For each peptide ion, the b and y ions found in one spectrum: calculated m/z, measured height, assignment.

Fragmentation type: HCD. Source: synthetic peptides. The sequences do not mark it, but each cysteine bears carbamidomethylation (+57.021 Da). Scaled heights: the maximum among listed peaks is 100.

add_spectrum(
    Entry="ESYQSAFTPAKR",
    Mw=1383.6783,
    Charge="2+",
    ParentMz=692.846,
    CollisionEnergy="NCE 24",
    productMz=[175.1190, 217.0819, 374.2510, 380.1452, 439.2481, 471.3038, 503.2774, 508.2038, 572.3515, 584.8091, 595.2358, 628.3251, 666.2729, 719.4199, 790.4570, 813.3414, 877.4890, 914.3890, 1005.5476, 1168.6110],
    int=[13, 4, 2, 4, 3, 52, 21, 14, 37, 54, 9, 32, 10, 69, 55, 4, 100, 11, 29, 3],
    annotation=["y1+", "b2+", "y3+", "b3+", "y8++", "y4+", "y9++", "b4+", "y5+", "y10++", "b5+", "y11++", "b6+", "y6+", "y7+", "b7+", "y8+", "b8+", "y9+", "y10+"]
)

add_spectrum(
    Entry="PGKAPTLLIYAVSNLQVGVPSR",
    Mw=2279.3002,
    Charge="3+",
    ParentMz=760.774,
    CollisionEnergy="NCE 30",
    productMz=[175.1190, 283.1765, 354.2136, 359.2037, 389.7447, 446.2867, 458.2722, 515.2936, 527.8184, 563.3370, 614.3621, 665.3981, 713.4086, 742.4206, 778.4822, 808.4620, 833.9800, 855.5047, 883.5142, 891.5662, 969.5476, 1056.5796, 1125.6666, 1155.6481, 1226.6852, 1389.7485],
    int=[21, 15, 17, 100, 15, 22, 12, 85, 19, 15, 52, 17, 8, 68, 32, 21, 12, 29, 87, 36, 37, 73, 18, 35, 22, 20],
    annotation=["y1+", "b3+", "b4+", "y3+", "b8++", "b9++", "y4+", "y5+", "b10++", "b11++", "y6+", "b7+", "b14++", "y7+", "b8+", "y15++", "b16++", "y8+", "b17++", "b9+", "y9+", "y10+", "b11+", "y11+", "y12+", "y13+"]
)

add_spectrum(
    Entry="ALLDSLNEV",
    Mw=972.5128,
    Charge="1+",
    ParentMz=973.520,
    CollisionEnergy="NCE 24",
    productMz=[185.1284, 298.2125, 361.1718, 413.2395, 474.2558, 500.2715, 561.2878, 613.3555, 676.3148, 727.3985, 789.3989, 856.4411],
    int=[3, 3, 9, 12, 10, 35, 15, 47, 12, 37, 19, 100],
    annotation=["b2+", "b3+", "y3+", "b4+", "y4+", "b5+", "y5+", "b6+", "y6+", "b7+", "y7+", "b8+"]
)

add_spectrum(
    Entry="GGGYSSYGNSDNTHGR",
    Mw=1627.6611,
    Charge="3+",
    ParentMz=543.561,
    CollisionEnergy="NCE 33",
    productMz=[115.0502, 172.0717, 175.1190, 232.1404, 369.1993, 393.6781, 422.1670, 450.6996, 479.2103, 560.7419, 584.2899, 604.2579, 647.7740, 699.3169, 786.3489, 900.3918, 957.4133],
    int=[21, 26, 27, 60, 23, 13, 16, 27, 84, 82, 25, 57, 100, 26, 45, 22, 66],
    annotation=["b2+", "b3+", "y1+", "y2+", "y3+", "y7++", "b5+", "y8++", "y9++", "y10++", "y5+", "y11++", "y12++", "y6+", "y7+", "y8+", "y9+"]
)

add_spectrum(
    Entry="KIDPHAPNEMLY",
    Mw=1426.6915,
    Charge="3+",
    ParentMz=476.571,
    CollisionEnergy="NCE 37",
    productMz=[182.0812, 242.1863, 295.1652, 296.1661, 331.6847, 357.2133, 380.2110, 437.2325, 454.2660, 501.7538, 567.2740, 591.3250, 662.3621, 873.4577, 1002.5003, 1133.5408],
    int=[100, 3, 11, 7, 7, 28, 2, 25, 1, 49, 3, 9, 32, 5, 15, 5],
    annotation=["y1+", "b2+", "y2+", "b5++", "b6++", "b3+", "b7++", "b8++", "b4+", "b9++", "b10++", "b5+", "b6+", "b8+", "b9+", "b10+"]
)

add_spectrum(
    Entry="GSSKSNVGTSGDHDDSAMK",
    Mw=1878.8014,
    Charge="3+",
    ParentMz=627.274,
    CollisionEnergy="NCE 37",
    productMz=[145.0608, 147.1128, 278.1533, 402.1713, 436.2224, 447.2198, 531.7115, 551.2494, 561.2627, 582.2353, 610.7460, 660.3311, 666.2763, 803.3352, 975.3836, 1062.4156, 1220.4849],
    int=[21, 100, 45, 34, 31, 18, 20, 25, 42, 15, 31, 15, 39, 34, 26, 33, 36],
    annotation=["b2+", "y1+", "y2+", "y7++", "y4+", "b5+", "y10++", "y5+", "b6+", "y11++", "y12++", "b7+", "y6+", "y7+", "y9+", "y10+", "y12+"]
)

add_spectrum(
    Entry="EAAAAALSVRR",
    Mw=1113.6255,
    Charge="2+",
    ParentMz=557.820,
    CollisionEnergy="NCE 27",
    productMz=[175.1190, 201.0870, 272.1241, 331.2201, 343.1612, 351.2245, 386.7430, 414.1983, 422.2616, 430.2885, 457.7802, 485.2354, 493.2987, 517.3205, 630.4045, 701.4417, 772.4788, 843.5159, 914.5530, 940.5211],
    int=[82, 30, 39, 7, 26, 10, 12, 19, 18, 6, 40, 19, 100, 24, 25, 42, 35, 21, 10, 70],
    annotation=["y1+", "b2+", "b3+", "y2+", "b4+", "y6++", "y7++", "b5+", "y8++", "y3+", "y9++", "b6+", "y10++", "y4+", "y5+", "y6+", "y7+", "y8+", "y9+", "b10+"]
)